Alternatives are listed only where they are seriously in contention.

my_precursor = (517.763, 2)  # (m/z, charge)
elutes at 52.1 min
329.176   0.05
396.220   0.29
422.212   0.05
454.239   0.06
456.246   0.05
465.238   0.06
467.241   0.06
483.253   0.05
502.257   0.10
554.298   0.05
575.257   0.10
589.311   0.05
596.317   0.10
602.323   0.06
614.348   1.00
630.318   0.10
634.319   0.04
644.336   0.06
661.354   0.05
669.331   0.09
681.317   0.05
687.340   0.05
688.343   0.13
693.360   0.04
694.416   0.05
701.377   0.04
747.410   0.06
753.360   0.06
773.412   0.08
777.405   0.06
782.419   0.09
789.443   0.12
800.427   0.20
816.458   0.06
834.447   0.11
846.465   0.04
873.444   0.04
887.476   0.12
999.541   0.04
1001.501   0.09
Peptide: AYWPGLQSL (99%)
Modified residues: none
Formula: C50H71N11O13
Bond coverage: 4 of 8
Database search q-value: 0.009
Protein match: ER degradation-enhancing alpha-mannosidase-like protein 2 (EDEM2, Q9BV94)
Residues: 317-325
Protein's organism: Homo sapiens
Residues whose order the peaks leave open: A1-Y2, P4-G5, Q7-L9
Peak labels: 329.176: y(3)-H2O, 396.220: internal PGLQ, 454.239: internal WPGL, 483.253: internal PGLQS, 575.257: b(5), 596.317: y(6)-H2O, 614.348: y(6), 688.343: b(6), 782.419: y(7)-H2O, 800.427: y(7)

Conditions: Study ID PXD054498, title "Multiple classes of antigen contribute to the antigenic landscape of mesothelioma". Sample origin: Homo sapiens. Recorded for this sample: material: pleural effusion cells; clinical group: epithelioid malignant pleural mesothelioma; extract: HLA class I peptides (W6/32 immunoprecipitation). Protease treatment was omitted before the peptides were measured. Instrument = Bruker Daltonics timsTOF series.